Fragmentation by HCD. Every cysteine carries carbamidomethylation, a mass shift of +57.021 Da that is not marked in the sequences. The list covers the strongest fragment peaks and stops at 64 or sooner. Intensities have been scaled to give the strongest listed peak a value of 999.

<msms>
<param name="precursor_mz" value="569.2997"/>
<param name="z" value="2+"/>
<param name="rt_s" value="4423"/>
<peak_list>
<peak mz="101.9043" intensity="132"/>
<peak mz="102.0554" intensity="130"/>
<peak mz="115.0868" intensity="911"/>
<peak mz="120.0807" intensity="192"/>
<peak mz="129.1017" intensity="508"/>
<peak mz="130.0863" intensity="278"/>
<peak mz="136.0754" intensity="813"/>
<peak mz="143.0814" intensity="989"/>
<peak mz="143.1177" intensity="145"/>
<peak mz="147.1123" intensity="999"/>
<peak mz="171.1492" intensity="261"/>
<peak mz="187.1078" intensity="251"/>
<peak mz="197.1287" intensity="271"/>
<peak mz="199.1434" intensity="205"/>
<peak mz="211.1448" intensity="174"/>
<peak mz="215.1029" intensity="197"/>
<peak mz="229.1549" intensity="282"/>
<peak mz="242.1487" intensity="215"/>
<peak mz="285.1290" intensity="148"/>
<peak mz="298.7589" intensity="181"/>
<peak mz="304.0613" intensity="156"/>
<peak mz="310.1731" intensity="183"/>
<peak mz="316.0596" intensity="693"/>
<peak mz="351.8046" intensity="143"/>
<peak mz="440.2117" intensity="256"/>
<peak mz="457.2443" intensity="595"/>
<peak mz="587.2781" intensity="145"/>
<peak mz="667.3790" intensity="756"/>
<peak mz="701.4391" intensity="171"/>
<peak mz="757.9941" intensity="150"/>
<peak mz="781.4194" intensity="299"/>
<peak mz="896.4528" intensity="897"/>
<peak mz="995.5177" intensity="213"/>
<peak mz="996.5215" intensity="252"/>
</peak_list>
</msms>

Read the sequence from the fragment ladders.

Charge 2+ and m/z 569.2997 put the neutral mass of the precursor at 1136.585 Da.

y series, read from the C-terminus, starting from water plus a proton (19.018):
y1 147.1123: +128.0945 = K
y2 310.1731: +163.0608 = Y
y3 457.2443: +147.0712 = F
y5 667.3790: +210.1347 = perhaps L/I + P (order unknown)
y6 781.4194: +114.0404 = N
y7 896.4528: +115.0334 = D
y8 995.5177: +99.0649 = V
Last y ion to MH+: 142.07 = perhaps A + A

The b-ion series, read from the N-terminus, with a start of 1.007 (one proton):
b2 143.0814: +142.0741 = perhaps A + A
b3 242.1487: +99.0673 = V

Putting the steps together: <142.0741>VDN<210.1347>FYK. This is not a full sequence.

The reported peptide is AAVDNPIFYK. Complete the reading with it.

Gap 142.0741 -> AA (142.074)
Gap 210.1347 -> PI (210.137)
Total: 1136.587 Da calculated, 1136.585 Da from the precursor.

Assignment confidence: firm, 99%
Assigned peaks:
147.1123 y1 +K
310.1731 y2 +Y
457.2443 y3 +F
667.3790 y5 +PI
781.4194 y6 +N
896.4528 y7 +D
995.5177 y8 +V
143.0814 b2 +AA
242.1487 b3 +V
129.1017 y1-H2O
130.0863 y1-NH3
440.2117 y3-NH3
115.0868 a2
187.1078 int VD-CO
211.1448 int PI
215.1029 int VD
120.0807 imm F
136.0754 imm Y
996.5215 y8 iso1